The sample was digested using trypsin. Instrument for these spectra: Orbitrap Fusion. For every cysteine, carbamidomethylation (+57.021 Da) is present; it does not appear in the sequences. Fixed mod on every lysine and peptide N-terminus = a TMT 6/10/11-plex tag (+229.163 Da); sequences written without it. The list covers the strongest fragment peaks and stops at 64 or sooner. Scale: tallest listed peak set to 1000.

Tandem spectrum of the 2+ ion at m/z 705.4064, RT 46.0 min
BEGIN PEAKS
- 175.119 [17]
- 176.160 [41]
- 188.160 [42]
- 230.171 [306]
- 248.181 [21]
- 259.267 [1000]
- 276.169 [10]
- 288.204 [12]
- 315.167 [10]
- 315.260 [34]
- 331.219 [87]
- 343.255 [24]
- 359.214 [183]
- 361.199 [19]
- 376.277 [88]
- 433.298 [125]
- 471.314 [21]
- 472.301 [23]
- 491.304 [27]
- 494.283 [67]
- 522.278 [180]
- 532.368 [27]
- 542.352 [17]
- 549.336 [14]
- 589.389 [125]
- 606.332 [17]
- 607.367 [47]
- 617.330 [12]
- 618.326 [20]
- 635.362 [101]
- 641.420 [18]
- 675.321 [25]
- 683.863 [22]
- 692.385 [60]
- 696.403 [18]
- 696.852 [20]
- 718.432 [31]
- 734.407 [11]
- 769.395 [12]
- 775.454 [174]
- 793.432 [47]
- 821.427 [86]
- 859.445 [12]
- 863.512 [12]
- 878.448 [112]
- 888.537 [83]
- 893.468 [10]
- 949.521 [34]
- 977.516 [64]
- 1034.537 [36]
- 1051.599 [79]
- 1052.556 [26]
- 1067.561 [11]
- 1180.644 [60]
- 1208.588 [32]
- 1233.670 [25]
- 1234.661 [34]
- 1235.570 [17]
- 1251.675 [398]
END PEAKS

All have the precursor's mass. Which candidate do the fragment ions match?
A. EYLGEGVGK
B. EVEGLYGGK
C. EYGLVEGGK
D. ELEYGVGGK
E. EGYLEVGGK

Answer: A (EYLGEGVGK). b and y ions matched to peaks: 16 for A, 6 for B, 10 for C, 9 for D and 10 for E.

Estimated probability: 99%
Ions assigned:
- tag ion, 230.17
- a1, 331.22
- b1, 359.21
- y1, 376.28
- y2, 433.30
- a2, 494.28
- b2, 522.28
- y3, 532.37
- y4, 589.39
- a3, 607.37
- b3, 635.36
- b4, 692.39
- p-H2O(2+), 696.40
- y5, 718.43
- y6, 775.45
- a5, 793.43
- b5, 821.43
- b6, 878.45
- y7, 888.54
- a7, 949.52
- b7, 977.52
- b8, 1034.54
- y8, 1051.60
Probable second peptide in the scan: IQAVYDDK, charge 2, m/z 705.40; its peaks: b2 471.31, y2 491.30, b3 542.35, y3 606.33, b4 641.42, y4 769.40, y7 1067.56